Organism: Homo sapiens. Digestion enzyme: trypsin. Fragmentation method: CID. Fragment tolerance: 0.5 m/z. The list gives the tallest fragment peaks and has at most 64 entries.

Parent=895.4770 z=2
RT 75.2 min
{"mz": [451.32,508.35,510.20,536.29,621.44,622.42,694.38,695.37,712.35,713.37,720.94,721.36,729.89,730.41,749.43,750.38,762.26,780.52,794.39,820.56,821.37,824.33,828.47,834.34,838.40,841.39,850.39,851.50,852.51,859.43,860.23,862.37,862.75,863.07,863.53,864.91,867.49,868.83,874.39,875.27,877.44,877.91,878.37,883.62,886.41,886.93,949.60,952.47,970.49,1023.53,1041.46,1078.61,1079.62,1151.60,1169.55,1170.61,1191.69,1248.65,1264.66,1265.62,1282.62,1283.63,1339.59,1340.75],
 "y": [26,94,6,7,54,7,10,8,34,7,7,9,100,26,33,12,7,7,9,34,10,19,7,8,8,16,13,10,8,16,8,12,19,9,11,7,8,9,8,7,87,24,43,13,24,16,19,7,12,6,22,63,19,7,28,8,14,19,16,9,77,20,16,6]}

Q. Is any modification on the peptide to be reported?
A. Reportable modification: yes; a TMTpro tag on K14.

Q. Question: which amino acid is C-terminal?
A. K, lysine.

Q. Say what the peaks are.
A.
729.89: y11++
508.35: y2
1282.62: b12
1078.61: y7
621.44: y3
820.56: y5
712.35: b7
749.43: y4
1169.55: b11
451.32: y1
886.41: parent-H2O++
1041.46: b10
1283.63: b12 13C
949.60: y6
1079.62: y7 13C
1248.65: y9
1264.66: b12-H2O
1339.59: b13
841.39: b8
1191.69: y8
970.49: b9
750.38: y4 13C
821.37: y5 13C
694.38: b7-H2O
794.39: y12++
1170.61: b11 13C
1151.60: b11-H2O
622.42: y3 13C
952.47: b9-H2O
713.37: b7 13C
720.94: y11-H2O++
1023.53: b10-H2O
1340.75: b13 13C

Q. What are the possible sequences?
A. DSEPLGIEEAQIGK[TMTpro] [0.99]

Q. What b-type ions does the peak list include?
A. b7, b8, b9, b10, b11, b12 and b13.

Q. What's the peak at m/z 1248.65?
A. m/z 1248.65 is assigned as y9, that is, the last 9 residues (GIEEAQIGK), charge 1+.

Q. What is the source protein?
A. DNA-directed RNA polymerase I subunit RPA1 (POLR1A, O95602), residues 239 to 252.